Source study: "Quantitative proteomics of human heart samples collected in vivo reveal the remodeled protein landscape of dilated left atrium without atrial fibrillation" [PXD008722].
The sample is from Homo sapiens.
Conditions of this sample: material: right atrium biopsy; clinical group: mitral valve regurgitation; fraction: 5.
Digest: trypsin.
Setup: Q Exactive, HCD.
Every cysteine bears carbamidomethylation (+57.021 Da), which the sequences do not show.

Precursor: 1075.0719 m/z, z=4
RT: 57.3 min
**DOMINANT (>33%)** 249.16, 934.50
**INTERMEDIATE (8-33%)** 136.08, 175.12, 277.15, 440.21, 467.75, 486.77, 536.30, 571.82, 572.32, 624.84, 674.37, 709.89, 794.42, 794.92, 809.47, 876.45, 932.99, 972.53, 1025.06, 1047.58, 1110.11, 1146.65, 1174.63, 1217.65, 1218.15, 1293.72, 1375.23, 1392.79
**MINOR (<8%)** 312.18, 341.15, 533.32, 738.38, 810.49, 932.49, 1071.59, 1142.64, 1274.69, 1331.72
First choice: YLPGHKLPENVVAMSNLSEAVQDADLLVFVIPHQFIHR
Est. probability: 90%
Modified residues: none
Chemical formula: C197H306N52O54S
Matched intensity: 73%
Bonds covered: 14 of 37
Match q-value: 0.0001
Protein match: Glycerol-3-phosphate dehydrogenase 1-like protein (GPD1L, Q8N335)
Residues: 65-102
Taxon: Homo sapiens
Ions assigned: 175.12 [y1]; 312.18 [y2]; 572.32 [y4]; 934.50 [y7]; 467.75 [y7(2+)]; 1047.58 [y8]; 1146.65 [y9]; 1293.72 [y10]; 1392.79 [y11]; 1217.65 [y21(2+)]; 277.15 [b2]; 809.47 [b7]; 624.84 [b11(2+)]; 674.37 [b12(2+)]; 709.89 [b13(2+)]; 932.49 [b17(2+)]; 249.16 [a2]; 341.15 [int(PEN)]; 440.21 [int(PENV)]; 533.32 [int(PGHKL)]; 136.08 [immonium Y]; 932.99 [b17(2+)+i]; 1218.15 [y21(2+)+i]